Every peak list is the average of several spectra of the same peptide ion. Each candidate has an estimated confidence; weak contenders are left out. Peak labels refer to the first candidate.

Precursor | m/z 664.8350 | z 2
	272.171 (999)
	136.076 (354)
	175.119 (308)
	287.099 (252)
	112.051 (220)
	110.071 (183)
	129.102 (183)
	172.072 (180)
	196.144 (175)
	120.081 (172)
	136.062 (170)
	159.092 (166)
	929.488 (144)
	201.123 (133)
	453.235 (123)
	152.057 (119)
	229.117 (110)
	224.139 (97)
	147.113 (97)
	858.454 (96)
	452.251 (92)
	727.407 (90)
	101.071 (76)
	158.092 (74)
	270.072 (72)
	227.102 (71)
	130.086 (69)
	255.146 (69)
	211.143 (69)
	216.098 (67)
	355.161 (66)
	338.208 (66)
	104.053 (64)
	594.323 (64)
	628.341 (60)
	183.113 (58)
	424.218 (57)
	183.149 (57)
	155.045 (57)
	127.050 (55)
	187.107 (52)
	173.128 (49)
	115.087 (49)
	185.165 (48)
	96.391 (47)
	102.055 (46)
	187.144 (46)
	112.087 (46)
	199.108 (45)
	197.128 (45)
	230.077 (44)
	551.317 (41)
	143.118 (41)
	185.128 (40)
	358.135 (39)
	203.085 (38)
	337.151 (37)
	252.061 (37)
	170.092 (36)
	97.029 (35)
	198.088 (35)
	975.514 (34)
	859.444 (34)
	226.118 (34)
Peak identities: 175.12 y1; 272.17 y2; 628.34 y5; 727.41 y6; 858.45 y7; 929.49 y8; 172.07 b2; 287.10 b3; 158.09 y1-17; 255.15 y2-17; 155.05 b2-17; 270.07 b3-17; 101.07 imm. Q; 104.05 imm. M; 112.09 imm. R-17; 859.44 y7 isotope
Possible sequences:
1) GNDIAMVLQDPR, probability 99%
Modified residues: none
Formula: C55H93N17O19S
Share of listed intensity explained: 40%
Bond coverage: 8 of 11

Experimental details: Material from Escherichia coli was analysed. Peptide fragmentation: HCD.